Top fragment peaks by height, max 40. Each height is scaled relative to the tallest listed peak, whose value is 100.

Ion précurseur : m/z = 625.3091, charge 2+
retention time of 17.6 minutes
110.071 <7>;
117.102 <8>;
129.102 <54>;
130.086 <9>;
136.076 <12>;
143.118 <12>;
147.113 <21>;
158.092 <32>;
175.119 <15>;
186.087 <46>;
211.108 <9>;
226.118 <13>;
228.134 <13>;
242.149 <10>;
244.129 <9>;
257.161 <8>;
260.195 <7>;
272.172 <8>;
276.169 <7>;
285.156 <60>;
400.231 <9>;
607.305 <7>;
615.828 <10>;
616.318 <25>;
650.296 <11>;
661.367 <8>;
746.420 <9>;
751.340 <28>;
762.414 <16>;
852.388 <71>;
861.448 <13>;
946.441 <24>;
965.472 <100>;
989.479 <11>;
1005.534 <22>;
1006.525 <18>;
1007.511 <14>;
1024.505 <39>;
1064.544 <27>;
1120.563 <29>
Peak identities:
a2	158.092
y1	175.119
b2	186.087
a3	257.161
y2	276.169
b3	285.156
y5	650.296
y6	751.340
y7	852.388
y8	965.472
y9	1064.544
ID: NAVLTTMNETR - 0.90
Formula: C50H88N16O19S
Calculated mass: 1248.6132 Da
Precursor mass error: -7.7 ppm
Bond coverage: 7 of 10
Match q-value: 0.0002

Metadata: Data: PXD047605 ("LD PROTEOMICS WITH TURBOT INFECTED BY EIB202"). The specimen is from Scophthalmus maximus. Experimental condition: material: liver lipid droplets; time: 48 hours post-injection; treatment: PBS injection (control). Proteolysis was carried out with trypsin. Acquisition: HCD on Q Exactive HF.